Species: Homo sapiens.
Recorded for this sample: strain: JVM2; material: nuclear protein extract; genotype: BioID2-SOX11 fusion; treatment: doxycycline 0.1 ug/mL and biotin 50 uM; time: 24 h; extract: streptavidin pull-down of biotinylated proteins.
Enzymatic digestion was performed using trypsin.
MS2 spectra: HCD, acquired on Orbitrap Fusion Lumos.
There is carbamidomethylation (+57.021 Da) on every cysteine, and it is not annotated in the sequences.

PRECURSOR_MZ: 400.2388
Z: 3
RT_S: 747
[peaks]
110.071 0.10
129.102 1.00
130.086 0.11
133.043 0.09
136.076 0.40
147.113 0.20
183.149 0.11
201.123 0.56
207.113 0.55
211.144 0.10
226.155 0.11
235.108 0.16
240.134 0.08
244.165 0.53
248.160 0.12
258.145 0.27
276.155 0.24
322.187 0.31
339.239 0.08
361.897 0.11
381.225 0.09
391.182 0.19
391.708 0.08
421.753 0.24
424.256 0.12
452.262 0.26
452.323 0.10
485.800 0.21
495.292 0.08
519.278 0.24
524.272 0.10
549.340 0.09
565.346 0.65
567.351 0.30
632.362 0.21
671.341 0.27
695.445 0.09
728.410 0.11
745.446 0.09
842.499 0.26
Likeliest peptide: DIKPIIKDEK
Probability correct: 99%
Close rivals: n/a
Modified residues: none
Chemical formula: C54H95N13O17
Calculated monoisotopic mass: 1197.6969 Da
Mass error: -1.9 ppm
Share of listed intensity explained: 50%
Bonds covered: 9 of 9
Source protein: Scaffold attachment factor B2 (SAFB2, Q14151)
Protein's organism: Homo sapiens
Residues whose order the peaks leave open: none
Peak identities:
m/z 129.102: y1-H2O
m/z 130.086: y1-NH3
m/z 147.113: y1
m/z 201.123: a2
m/z 258.145: y2-H2O
m/z 276.155: y2
m/z 339.239: int IKP
m/z 361.897: y9+++
m/z 391.182: y3
m/z 421.753: y7++
m/z 452.323: int IKPI
m/z 485.800: y8++
m/z 519.278: y4
m/z 549.340: b5-H2O
m/z 567.351: b5
m/z 632.362: y5
m/z 745.446: y6
m/z 842.499: y7